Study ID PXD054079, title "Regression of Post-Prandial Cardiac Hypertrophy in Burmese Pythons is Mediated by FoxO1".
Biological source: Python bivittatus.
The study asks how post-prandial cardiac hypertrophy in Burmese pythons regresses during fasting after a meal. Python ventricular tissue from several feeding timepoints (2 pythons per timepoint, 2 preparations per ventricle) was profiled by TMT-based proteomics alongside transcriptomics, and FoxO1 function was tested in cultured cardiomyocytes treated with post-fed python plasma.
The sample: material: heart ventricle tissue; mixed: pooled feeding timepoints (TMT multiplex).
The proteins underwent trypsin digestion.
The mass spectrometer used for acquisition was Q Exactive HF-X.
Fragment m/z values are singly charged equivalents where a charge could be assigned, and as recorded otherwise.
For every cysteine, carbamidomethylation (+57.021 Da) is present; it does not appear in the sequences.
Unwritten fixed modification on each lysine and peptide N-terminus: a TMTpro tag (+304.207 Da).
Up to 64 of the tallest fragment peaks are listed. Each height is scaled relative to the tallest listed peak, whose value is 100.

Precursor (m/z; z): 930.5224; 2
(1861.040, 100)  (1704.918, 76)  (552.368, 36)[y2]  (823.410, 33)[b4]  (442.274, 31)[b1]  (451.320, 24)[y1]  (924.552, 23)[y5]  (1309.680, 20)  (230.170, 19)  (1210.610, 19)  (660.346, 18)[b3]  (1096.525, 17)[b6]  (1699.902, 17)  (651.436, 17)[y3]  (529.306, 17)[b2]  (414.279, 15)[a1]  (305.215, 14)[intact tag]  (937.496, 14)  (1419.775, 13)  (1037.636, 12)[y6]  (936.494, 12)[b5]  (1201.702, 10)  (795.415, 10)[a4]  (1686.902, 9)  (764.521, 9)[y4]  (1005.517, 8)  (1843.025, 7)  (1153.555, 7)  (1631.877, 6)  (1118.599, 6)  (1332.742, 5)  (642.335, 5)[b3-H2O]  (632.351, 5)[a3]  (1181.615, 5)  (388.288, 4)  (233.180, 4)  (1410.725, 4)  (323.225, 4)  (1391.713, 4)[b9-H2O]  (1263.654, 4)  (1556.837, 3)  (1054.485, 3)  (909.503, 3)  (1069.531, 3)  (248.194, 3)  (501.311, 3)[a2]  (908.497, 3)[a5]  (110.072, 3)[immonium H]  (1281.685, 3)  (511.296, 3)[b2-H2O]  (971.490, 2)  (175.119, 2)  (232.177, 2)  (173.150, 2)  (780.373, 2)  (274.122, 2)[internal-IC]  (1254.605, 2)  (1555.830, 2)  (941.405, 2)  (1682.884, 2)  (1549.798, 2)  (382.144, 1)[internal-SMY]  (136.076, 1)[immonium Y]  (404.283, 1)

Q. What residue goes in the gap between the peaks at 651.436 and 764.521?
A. Observed difference: 113.085. Matching residue: leucine or isoleucine (L/I). Residue mass: 113.084.

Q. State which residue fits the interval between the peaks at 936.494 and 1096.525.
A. A residue mass of 160.031, that of cysteine (C) with carbamidomethylation, matches the observed gap of 160.031.

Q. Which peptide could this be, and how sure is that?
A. {"HSMYICLVTK": 0.99}

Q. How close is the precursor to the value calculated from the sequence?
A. The m/z calculates to 930.5220, so the error is +0.4 ppm.

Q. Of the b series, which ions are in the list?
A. b1, b2, b3, b4, b5 and b6.